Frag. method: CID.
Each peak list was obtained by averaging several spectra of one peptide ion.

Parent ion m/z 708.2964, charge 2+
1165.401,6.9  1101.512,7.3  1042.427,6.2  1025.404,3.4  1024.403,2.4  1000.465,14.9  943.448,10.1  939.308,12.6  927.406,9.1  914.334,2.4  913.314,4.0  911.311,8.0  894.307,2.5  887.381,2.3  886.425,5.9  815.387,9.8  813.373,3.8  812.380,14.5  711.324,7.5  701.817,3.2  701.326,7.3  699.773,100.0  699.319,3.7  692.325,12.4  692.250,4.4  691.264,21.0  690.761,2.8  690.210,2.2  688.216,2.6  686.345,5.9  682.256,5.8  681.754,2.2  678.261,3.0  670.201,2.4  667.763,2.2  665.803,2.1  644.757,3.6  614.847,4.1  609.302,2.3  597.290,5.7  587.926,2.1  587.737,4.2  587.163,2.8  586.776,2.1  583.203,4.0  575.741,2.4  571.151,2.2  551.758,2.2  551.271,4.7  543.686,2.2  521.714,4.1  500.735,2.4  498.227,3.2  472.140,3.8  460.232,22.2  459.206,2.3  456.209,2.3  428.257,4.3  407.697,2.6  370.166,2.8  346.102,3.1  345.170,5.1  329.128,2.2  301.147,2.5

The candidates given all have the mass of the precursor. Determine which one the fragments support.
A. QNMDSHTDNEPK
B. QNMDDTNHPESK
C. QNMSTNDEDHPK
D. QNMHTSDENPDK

B, peptide QNMDDTNHPESK. Count of matched b and y ions: 3 for A, 7 for B, 2 for C and 2 for D.

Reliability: confident
Assignments:
345.170,y3-H2O
460.232,y4
472.140,b4-NH3
521.714,y9 2+
583.203,b10-NH3 2+
587.163,b5-NH3
597.290,y5
688.216,b6-NH3
699.773,parent-NH3 2+
711.324,y6
812.380,y7
813.373,y7 iso1
927.406,y8
939.308,b8-NH3
1024.403,y9-H2O
1025.404,y9-NH3
1042.427,y9
1165.401,b10-NH3